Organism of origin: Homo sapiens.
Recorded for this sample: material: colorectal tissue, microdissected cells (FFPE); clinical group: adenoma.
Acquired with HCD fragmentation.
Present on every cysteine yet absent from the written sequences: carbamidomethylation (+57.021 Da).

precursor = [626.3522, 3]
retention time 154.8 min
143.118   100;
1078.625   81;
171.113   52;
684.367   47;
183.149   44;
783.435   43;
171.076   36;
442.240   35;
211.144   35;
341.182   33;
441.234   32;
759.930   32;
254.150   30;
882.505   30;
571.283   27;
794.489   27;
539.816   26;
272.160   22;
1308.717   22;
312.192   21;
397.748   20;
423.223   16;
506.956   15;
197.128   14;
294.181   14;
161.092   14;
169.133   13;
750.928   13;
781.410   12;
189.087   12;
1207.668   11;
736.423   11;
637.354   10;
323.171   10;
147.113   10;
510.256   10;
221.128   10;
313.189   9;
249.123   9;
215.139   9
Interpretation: GLTSPLTEPVVVLEGHTK, probability 0.99
Molecular formula: C84H141N21O27
Backbone bonds with an ion: 12 of 17
From protein: Coronin-1B (CORO1B, Q9BR76)
Position in protein: 116-133
Residues whose order the peaks leave open: G1-L2, P5-L6, P9-V10, G15-T17
Peak labels:
143.118	a(2)
1078.625	y(10)
171.113	b(2)
684.367	y(6)
183.149	PL-28 internal
783.435	y(7)
171.076	TS-18 internal
442.240	y(4)
211.144	PL internal
341.182	b(4)-18
441.234	PLTE internal
759.930	y(14)^2
254.150	b(3)-18
882.505	y(8)
571.283	y(5)
539.816	y(10)^2
272.160	b(3)
1308.717	y(12)
312.192	PLT internal
197.128	PV internal
294.181	PLT-18 internal
161.092	TS-28 internal
169.133	PV-28 internal
750.928	y(14)-18^2
781.410	b(8)-18
189.087	TS internal
1207.668	y(11)
637.354	PLTEPV internal
147.113	y(1)
215.139	LT internal